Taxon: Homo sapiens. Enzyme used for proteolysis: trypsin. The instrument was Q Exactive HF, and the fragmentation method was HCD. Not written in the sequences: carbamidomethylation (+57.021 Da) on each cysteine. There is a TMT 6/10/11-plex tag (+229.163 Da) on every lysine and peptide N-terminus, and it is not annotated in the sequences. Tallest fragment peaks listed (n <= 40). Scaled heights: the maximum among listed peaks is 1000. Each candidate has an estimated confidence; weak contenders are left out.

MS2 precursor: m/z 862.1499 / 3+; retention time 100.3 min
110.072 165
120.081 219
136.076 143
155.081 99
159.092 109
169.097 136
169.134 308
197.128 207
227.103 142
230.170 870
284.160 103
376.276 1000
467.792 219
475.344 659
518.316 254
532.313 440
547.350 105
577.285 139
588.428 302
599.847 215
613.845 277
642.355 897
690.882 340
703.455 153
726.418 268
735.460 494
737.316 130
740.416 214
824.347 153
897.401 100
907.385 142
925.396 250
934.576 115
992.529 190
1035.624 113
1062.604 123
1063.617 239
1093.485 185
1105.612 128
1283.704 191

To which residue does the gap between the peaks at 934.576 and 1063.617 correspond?
The separation is 129.041, consistent with glutamate (E) at residue mass 129.043.

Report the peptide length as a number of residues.
16 residues.

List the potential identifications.
AKFEEYGPVIECDIVK
Probability: 99%

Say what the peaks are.
120.081: imm F
136.076: imm Y
155.081: GP internal
169.134: PV-CO internal
197.128: PV internal
230.170: cleaved tag
376.276: y(1)
467.792: b(4) 2+
475.344: y(2)
532.313: b(5) 2+
588.428: y(3)
613.845: b(6) 2+
642.355: b(7) 2+
690.882: b(8) 2+
703.455: y(4)
740.416: b(9) 2+
934.576: b(4)
992.529: y(6)
1035.624: a(5)
1063.617: b(5)
1105.612: y(7)
1283.704: b(7)

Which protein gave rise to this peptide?
RNA-binding protein 4B (RBM4B, Q9BQ04), residues 96 to 111 (shared; other genes: 1).